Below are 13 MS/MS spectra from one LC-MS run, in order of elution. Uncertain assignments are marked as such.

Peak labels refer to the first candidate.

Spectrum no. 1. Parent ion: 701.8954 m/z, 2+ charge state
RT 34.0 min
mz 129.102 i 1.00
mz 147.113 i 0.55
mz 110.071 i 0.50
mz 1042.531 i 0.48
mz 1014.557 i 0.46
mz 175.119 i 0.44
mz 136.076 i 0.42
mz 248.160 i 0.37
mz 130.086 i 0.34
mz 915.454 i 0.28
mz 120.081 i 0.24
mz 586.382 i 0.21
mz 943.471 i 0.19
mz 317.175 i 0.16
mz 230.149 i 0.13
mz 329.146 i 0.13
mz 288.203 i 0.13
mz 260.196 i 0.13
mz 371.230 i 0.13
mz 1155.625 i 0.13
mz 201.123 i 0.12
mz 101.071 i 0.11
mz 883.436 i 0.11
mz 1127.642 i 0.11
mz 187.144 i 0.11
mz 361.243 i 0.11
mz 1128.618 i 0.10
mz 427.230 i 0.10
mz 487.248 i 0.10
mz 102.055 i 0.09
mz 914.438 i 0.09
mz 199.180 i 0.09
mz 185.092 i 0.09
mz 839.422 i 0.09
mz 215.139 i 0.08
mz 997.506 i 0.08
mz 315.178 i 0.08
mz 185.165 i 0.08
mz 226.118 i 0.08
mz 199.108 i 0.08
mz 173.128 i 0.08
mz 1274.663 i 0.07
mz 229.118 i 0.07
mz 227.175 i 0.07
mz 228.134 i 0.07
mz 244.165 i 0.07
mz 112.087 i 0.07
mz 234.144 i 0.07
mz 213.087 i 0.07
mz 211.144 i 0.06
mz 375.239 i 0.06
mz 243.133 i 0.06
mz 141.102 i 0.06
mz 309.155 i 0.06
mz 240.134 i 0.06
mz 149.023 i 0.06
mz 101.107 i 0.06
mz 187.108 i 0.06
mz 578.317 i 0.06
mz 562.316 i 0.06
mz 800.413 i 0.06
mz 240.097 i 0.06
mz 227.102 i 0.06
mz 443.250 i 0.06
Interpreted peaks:
y1	147.113
y2	248.160
y3	361.243
b8	943.471
b9	1042.531
b10	1155.625
b10++	578.317
y1-H2O	129.102
y1-NH3	130.086
y2-H2O	230.149
b2-H2O	226.118
b2-NH3	227.102
a1	101.107
immonium R-NH3	112.087
immonium F	120.081
Top candidate: KN[Deamidated]ANRPNFVITK, medium / KNAN[Deamidated]RPNFVITK, very low
Localization is not certain.

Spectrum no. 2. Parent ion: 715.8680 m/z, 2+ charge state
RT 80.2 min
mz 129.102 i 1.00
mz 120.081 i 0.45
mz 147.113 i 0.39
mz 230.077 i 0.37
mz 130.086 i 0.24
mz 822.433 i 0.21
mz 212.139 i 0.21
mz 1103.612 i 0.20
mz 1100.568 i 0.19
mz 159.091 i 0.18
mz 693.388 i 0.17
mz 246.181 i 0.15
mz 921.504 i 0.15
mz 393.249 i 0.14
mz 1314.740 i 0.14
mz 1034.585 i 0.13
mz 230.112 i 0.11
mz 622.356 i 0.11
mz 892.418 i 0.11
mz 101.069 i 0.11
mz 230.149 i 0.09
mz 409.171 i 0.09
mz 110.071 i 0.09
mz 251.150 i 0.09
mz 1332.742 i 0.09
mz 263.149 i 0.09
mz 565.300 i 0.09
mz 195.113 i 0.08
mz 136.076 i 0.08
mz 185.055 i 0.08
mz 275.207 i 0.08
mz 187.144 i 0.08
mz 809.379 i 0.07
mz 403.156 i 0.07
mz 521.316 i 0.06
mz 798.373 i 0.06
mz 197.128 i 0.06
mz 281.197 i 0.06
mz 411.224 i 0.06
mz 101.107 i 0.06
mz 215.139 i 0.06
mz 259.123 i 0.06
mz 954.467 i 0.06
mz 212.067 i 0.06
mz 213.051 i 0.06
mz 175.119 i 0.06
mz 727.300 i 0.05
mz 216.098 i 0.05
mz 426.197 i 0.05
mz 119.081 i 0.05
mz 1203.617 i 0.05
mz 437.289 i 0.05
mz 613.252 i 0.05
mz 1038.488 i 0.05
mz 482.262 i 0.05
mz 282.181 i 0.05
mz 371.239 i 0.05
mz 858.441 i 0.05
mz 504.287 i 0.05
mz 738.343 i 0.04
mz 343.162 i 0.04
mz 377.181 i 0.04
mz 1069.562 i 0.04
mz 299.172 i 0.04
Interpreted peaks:
y1	147.113
y2	246.181
y3	393.249
y5	622.356
y6	693.388
y7	822.433
y8	921.504
y9	1034.585
b2	230.149
b6	738.343
b7	809.379
b9	1038.488
y1-H2O	129.102
y1-NH3	130.086
y4-NH3	504.287
y10-H3PO4	1103.612
b2-H2O	212.139
b3-H3PO4	299.172
b8-H2O	892.418
a1	101.107
internal TQ	230.112
internal TQF	377.181
immonium Q	101.069
immonium F	120.081
Top candidate: KTS[Phospho]LVEATQFVK, high
Chemical formula: C61H104N15O22P; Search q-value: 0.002

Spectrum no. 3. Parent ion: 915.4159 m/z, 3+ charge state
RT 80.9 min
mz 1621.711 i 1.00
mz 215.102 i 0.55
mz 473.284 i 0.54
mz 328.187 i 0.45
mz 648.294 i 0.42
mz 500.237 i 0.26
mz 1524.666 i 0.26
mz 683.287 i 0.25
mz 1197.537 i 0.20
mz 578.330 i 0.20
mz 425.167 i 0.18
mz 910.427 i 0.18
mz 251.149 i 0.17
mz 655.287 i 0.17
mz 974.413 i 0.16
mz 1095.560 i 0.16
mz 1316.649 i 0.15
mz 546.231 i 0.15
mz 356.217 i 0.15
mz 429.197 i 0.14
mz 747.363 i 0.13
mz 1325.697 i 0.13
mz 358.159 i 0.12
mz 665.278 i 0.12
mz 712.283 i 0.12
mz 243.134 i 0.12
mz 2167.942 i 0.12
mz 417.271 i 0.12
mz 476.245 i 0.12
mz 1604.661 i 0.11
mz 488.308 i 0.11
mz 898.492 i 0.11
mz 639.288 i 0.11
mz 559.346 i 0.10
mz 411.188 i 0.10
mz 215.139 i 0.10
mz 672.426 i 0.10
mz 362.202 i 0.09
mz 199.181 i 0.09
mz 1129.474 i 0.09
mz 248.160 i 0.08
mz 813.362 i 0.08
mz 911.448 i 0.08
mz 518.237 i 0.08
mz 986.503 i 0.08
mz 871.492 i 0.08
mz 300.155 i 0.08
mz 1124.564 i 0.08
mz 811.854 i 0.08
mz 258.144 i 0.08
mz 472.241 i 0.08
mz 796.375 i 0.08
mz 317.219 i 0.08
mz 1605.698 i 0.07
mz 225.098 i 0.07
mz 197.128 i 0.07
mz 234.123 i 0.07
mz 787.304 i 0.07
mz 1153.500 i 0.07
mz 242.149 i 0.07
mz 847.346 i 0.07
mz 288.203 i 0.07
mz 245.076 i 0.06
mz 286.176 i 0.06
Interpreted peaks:
y2	248.160
y3	362.202
y4	476.245
y6	648.294
y7	747.363
y8	910.427
y11	1197.537
y15	1621.711
b2	215.102
b3	328.187
b5	578.330
b9	986.503
y15-NH3	1604.661
internal HS	225.098
internal IH	251.149
internal PPDD	425.167
Top candidate: DVIIHSTYGHPPDDGTEYVGN[Deamidated]NNTK, fairly high / DVIIHSTYGHPPDDGTEYVGNN[Deamidated]NTK, very low
Localization is not certain.
Chemical formula: C118H174N32O44; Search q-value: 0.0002

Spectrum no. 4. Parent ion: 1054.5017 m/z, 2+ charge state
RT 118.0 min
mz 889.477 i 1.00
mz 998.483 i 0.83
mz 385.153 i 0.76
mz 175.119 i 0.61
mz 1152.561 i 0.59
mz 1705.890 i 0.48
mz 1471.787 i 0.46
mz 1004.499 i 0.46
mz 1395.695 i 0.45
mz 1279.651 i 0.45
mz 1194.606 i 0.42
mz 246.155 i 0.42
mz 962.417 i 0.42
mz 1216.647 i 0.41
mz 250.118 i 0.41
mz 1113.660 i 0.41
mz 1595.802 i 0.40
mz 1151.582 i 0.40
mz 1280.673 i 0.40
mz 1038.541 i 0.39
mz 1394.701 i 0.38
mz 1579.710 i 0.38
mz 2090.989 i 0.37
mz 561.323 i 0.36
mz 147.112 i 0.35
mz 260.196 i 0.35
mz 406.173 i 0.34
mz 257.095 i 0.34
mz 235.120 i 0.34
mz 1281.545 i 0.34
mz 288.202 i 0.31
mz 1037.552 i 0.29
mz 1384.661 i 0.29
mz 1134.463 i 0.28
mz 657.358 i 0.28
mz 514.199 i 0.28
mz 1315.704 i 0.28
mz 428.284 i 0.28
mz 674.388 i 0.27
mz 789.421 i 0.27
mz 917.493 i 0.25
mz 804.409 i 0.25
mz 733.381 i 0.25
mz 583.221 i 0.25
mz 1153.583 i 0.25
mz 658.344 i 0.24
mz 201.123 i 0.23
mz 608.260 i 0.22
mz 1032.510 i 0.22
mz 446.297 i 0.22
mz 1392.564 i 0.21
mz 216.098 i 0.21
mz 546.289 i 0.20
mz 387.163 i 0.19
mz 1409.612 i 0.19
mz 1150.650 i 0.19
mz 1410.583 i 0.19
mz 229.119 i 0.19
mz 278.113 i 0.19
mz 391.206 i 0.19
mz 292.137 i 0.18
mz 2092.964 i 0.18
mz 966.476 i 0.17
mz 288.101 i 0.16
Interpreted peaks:
y1	175.119
y2	288.202
y4	546.289
y5	674.388
y7	889.477
y8	1004.499
y9	1151.582
y10	1279.651
y11	1394.701
b2	257.095
b3	385.153
b4	514.199
y5-NH3	657.358
b5-H2O	583.221
y11 isotope	1395.695
Top candidate: C[Pyro-carbamidomethyl]LQESIDKFDSQKEELR, medium

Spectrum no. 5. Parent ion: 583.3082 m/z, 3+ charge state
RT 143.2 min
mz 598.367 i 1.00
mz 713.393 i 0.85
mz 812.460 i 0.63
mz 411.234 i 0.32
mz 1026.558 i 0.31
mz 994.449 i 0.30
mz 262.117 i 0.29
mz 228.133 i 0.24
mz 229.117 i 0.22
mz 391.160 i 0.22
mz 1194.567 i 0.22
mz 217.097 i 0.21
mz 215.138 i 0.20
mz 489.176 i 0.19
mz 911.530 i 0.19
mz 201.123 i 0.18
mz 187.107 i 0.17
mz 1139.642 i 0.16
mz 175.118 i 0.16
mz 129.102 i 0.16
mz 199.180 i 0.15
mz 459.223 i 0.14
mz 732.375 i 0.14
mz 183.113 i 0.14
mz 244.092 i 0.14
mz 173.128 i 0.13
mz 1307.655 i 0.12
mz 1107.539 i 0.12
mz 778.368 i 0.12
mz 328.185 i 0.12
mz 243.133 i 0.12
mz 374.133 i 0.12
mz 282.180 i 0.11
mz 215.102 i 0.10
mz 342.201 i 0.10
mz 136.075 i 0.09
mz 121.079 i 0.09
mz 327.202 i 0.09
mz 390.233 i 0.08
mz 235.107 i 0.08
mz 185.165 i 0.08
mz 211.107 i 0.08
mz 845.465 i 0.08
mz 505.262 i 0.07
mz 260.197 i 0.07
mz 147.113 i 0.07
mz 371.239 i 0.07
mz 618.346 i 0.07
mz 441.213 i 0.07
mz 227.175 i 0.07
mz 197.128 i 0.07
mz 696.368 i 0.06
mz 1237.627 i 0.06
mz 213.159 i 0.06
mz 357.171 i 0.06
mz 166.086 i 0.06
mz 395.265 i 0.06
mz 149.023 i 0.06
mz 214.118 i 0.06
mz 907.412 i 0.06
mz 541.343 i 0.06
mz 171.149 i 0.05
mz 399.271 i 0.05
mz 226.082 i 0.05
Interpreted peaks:
y1	147.113
y3	390.233
y4	505.262
y5	618.346
y6	778.368
y7	907.412
y8	994.449
y9	1107.539
y10	1194.567
y11	1307.655
b2	229.117
b3	328.185
y1-H2O	129.102
y3-NH3++	187.107
b2-H2O	211.107
a2	201.123
Top candidate: LN[Deamidated]VLLSLSEC[Carbamidomethyl]LDKDK, medium / LNVLLSLSEC[Carbamidomethyl]LDKDK selected as M+1, very low
A deamidated peptide is hard to tell from a heavier isotope of the unmodified one.

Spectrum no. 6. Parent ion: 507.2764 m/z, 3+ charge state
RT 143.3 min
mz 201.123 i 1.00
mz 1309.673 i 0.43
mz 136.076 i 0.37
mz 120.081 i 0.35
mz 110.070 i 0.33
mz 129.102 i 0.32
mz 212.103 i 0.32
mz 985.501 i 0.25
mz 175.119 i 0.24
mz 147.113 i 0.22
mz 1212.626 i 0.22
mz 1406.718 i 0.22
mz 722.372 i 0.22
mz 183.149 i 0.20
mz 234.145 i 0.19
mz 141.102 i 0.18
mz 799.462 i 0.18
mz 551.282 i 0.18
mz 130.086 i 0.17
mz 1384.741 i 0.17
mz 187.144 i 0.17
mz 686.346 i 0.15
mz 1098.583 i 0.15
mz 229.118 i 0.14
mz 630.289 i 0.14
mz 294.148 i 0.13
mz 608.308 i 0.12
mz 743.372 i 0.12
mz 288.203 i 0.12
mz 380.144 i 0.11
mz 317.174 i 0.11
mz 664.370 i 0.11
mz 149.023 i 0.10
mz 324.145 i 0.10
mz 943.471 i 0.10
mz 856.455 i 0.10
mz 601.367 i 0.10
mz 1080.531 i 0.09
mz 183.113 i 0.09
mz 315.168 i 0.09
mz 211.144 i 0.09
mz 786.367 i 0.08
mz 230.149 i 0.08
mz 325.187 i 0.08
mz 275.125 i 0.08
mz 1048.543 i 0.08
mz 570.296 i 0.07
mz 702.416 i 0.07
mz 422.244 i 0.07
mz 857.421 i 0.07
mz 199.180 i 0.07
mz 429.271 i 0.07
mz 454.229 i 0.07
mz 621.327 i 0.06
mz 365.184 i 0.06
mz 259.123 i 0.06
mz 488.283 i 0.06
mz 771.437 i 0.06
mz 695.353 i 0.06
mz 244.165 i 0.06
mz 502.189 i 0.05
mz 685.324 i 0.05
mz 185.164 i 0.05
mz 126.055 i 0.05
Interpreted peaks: -
Top candidate: unassigned

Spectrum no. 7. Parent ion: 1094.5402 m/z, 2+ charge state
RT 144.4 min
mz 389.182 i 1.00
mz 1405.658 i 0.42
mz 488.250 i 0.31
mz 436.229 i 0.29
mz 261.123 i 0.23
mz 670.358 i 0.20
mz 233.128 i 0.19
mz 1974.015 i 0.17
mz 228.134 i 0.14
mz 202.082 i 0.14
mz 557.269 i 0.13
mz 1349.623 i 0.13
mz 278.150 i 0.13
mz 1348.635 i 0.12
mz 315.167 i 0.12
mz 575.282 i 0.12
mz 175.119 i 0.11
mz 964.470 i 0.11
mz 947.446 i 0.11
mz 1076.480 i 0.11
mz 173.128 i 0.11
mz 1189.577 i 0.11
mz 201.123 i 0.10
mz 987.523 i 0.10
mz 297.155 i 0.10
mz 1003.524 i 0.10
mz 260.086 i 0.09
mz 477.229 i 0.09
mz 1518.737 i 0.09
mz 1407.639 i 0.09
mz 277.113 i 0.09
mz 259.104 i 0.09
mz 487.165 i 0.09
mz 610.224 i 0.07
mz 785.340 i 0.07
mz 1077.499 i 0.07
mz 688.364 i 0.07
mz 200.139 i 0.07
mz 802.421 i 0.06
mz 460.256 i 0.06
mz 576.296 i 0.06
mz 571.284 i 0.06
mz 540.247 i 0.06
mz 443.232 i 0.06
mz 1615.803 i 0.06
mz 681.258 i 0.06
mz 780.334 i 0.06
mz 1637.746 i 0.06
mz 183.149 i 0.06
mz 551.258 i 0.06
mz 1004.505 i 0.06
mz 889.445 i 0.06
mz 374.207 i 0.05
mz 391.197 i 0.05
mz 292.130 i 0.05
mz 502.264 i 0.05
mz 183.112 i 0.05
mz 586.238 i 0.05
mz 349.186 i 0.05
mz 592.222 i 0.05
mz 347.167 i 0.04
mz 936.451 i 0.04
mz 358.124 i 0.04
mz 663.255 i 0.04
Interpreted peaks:
y1	175.119
y4	436.229
y5	551.258
y9	936.451
y13	1348.635
y14	1405.658
y15	1518.737
b3	202.082
b4	315.167
b7	670.358
b4-H2O	297.155
Top candidate: GGSINLQIGPPSMSVQAN[Deamidated]GGFR, medium / GGSINQLIGPPSMSVQAN[Deamidated]GGFR, very low
These differ by one swap of neighbours.

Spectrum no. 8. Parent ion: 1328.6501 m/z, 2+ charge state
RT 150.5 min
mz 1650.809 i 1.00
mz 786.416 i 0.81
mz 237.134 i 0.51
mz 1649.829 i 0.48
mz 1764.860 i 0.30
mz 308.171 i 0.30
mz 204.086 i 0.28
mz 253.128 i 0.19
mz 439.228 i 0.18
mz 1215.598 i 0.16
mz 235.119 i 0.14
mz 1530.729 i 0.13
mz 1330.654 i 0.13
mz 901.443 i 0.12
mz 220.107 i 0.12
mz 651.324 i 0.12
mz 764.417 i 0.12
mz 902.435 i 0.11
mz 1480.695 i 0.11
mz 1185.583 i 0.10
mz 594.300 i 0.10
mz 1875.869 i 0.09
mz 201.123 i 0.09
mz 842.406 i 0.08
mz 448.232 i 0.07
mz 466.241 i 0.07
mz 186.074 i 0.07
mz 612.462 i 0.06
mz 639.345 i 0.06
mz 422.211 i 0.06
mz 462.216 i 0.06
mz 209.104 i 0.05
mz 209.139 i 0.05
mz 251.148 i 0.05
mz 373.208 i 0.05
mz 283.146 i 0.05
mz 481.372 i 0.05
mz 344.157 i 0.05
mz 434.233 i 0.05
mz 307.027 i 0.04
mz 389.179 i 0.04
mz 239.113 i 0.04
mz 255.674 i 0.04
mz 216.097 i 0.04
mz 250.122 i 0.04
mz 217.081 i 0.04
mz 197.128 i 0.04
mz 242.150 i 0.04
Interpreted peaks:
y3	439.228
y5	639.345
y6	786.416
y7	901.443
y10	1215.598
y14	1649.829
y15	1764.860
b2	237.134
b3	308.171
b5	466.241
b6	594.300
b7	651.324
b8	764.417
y3-NH3	422.211
y16-NH3	1875.869
b5-H2O	448.232
a2	209.139
internal SL	201.123
internal HA	209.104
internal LQ	242.150
internal TGQG	344.157
Top candidate: VHATGQGLQN[Deamidated]GLTYSLNDFSIYTR, medium / VHATGQGLQNGLTYSLN[Deamidated]DFSIYTR, very low
Localization is not certain.

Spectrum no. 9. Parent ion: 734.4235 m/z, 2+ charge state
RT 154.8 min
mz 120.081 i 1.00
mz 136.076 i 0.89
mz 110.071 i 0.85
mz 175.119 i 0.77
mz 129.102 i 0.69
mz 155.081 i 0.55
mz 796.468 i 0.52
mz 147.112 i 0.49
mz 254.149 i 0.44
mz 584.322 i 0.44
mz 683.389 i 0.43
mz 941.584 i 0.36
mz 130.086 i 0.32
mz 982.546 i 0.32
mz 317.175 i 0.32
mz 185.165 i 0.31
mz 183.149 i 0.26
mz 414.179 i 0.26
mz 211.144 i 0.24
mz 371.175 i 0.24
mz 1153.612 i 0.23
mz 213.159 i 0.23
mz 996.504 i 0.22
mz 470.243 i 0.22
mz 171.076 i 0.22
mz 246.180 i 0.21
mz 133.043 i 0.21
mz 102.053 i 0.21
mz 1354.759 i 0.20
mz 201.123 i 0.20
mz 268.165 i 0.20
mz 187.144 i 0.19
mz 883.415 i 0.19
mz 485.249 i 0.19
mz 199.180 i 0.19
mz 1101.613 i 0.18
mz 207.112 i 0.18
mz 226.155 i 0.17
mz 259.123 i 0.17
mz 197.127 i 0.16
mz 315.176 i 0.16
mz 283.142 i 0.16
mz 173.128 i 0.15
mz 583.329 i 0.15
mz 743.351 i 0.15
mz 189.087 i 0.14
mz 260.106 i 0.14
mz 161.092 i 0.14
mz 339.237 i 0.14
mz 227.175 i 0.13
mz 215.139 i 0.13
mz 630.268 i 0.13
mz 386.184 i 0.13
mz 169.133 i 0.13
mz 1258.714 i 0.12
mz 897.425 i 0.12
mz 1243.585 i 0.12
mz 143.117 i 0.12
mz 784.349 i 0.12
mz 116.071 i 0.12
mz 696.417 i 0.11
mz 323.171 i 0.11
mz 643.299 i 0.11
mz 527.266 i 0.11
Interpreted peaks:
y1	147.112
y2	246.180
y8	941.584
y9	1101.613
y12	1354.759
b2	211.144
b3	268.165
b5	527.266
b8	897.425
b9	996.504
y1-H2O	129.102
y1-NH3	130.086
a2	183.149
immonium C(cam)	133.043
Top candidate: IPGVC[Carbamidomethyl]PLC[Carbamidomethyl]VLLVK, high
Chemical formula: C67H118N16O16S2; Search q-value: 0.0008

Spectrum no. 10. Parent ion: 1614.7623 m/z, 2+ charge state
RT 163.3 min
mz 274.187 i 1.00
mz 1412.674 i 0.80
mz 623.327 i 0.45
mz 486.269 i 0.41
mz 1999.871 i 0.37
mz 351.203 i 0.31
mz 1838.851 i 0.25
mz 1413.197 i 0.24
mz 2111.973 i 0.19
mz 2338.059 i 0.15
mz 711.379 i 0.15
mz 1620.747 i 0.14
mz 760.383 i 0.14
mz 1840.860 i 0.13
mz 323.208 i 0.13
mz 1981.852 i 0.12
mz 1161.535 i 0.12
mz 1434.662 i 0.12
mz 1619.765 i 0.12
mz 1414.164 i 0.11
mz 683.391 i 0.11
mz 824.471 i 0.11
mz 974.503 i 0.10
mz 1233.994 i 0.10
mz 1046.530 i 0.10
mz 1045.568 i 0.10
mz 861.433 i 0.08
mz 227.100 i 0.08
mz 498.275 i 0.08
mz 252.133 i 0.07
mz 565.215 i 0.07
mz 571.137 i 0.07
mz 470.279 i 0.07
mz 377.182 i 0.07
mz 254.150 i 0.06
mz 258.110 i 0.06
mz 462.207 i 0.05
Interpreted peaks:
y2	274.187
y4	486.269
y5	623.327
y6	760.383
y7	861.433
y8	974.503
y9	1045.568
y15	1619.765
y18	1999.871
y26++	1412.674
b3	258.110
y18-H2O	1981.852
internal PPG	252.133
internal PGV	254.150
internal PPGV	351.203
Top candidate: EAGFPPGVFN[Deamidated]VIC[Carbamidomethyl]GYGETTGEALTHHPDVR, medium / EAGFPPGVFNVIC[Carbamidomethyl]GYGETTGEALTHHPDVR selected as M+1, very low
A deamidated peptide is hard to tell from a heavier isotope of the unmodified one.

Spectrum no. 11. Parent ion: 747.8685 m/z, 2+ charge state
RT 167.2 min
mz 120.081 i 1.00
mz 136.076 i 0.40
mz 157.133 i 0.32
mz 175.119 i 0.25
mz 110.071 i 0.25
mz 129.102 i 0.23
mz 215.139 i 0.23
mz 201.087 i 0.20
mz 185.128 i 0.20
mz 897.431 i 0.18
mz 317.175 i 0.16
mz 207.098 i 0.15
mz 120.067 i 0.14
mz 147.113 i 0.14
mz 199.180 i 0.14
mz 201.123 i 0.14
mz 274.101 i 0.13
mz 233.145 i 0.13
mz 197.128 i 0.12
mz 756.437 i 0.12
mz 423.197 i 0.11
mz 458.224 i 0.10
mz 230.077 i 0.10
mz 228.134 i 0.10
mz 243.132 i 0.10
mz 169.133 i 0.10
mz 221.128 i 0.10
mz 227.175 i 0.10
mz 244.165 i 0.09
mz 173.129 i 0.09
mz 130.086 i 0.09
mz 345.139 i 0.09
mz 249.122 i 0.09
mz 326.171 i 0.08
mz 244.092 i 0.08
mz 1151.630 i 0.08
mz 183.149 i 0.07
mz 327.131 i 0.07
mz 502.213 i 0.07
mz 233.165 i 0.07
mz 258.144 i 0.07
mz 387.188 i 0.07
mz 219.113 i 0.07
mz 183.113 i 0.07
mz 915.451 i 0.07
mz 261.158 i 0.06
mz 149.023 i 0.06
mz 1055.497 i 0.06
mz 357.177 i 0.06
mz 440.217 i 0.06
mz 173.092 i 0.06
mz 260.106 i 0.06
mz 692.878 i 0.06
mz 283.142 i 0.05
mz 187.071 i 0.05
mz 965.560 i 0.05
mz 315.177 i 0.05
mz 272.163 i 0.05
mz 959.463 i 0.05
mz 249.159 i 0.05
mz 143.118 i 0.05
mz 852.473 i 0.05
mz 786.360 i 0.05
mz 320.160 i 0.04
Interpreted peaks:
y1	120.067
y2	233.145
b2	185.128
b3	272.163
b5	458.224
b9	915.451
y2-H2O	215.139
b5-H2O	440.217
b9-H2O	897.431
a2	157.133
a3	244.165
internal LSG	258.144
internal TFA	320.160
internal LDQ	357.177
internal LSGE	387.188
immonium F	120.081
Top candidate: ALSGELDQTFAELT, fairly high
Chemical formula: C65H103N15O25; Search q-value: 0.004

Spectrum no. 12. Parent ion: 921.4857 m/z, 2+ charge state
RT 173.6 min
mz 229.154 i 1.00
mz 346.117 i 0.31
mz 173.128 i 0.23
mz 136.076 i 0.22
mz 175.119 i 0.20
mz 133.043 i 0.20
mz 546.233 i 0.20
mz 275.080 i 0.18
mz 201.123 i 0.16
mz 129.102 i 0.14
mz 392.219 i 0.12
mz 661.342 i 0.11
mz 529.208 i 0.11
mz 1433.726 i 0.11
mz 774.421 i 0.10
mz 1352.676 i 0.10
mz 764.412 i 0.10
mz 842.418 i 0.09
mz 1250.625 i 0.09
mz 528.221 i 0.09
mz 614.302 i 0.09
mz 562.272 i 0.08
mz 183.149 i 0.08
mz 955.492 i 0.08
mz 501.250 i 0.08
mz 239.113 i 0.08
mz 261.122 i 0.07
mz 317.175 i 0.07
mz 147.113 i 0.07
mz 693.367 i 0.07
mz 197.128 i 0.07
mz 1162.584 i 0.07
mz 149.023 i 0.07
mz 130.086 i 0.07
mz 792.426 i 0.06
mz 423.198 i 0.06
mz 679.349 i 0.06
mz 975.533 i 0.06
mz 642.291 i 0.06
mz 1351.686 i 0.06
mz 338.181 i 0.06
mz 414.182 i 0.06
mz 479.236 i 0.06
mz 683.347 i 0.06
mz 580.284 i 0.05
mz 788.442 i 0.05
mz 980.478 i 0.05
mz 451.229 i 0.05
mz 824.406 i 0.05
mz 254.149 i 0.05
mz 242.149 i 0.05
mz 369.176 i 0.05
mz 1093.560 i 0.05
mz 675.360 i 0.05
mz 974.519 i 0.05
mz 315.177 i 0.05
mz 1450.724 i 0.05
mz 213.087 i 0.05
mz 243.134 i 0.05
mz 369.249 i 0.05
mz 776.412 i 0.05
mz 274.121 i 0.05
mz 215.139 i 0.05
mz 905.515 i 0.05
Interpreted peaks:
y2	229.154
y3	392.219
b2	201.123
b5	546.233
b11	1250.625
b12	1351.686
b13	1450.724
b5-H2O	528.221
b5-NH3	529.208
b6-NH3	642.291
b13-NH3	1433.726
a2	173.128
internal HTV	338.181
internal C[Carbamidomethyl]NA	346.117
internal NNLH	479.236
immonium C(cam)	133.043
immonium Y	136.076
Top candidate: SLC[Carbamidomethyl]NALLNNLHTVYPL, fairly high
Chemical formula: C82H132N22O24S; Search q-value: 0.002

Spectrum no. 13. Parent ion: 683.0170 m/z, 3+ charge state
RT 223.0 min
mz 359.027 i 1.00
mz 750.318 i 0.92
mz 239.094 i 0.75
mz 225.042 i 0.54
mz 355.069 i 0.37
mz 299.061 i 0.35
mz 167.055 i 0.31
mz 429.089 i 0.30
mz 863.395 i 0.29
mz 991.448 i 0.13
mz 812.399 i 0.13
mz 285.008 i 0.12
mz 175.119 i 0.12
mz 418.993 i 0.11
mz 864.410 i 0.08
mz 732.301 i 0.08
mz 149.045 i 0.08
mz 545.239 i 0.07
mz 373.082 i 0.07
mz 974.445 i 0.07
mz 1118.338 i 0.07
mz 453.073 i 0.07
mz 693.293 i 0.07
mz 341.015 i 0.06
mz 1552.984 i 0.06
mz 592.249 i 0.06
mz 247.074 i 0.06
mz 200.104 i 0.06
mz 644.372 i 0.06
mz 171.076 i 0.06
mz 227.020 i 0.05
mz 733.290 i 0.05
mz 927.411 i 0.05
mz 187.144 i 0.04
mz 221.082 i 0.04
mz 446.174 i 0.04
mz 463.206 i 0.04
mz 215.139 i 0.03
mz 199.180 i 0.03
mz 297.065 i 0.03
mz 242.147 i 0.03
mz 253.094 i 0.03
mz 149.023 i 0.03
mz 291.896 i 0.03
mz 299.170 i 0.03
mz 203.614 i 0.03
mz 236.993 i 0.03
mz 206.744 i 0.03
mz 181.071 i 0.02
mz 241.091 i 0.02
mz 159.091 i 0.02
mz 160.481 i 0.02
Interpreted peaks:
y1	175.119
y3	463.206
y4	592.249
y5	693.293
y6	750.318
y7	863.395
y8	991.448
b2	247.074
b4	446.174
b5	545.239
y6-H2O	732.301
y6-NH3	733.290
y8-NH3	974.445
b8-H2O	812.399
internal AQV	299.170
Top candidate: N[Deamidated]MAQVLATLLQLGTEC[Carbamidomethyl]QR, fairly high
Chemical formula: C85H147N25O29S2; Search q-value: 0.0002

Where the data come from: Sample from Schistosoma mansoni. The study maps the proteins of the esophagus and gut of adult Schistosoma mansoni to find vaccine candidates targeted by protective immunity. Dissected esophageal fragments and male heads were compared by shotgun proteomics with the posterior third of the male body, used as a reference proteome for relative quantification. Proteolysis was carried out with trypsin.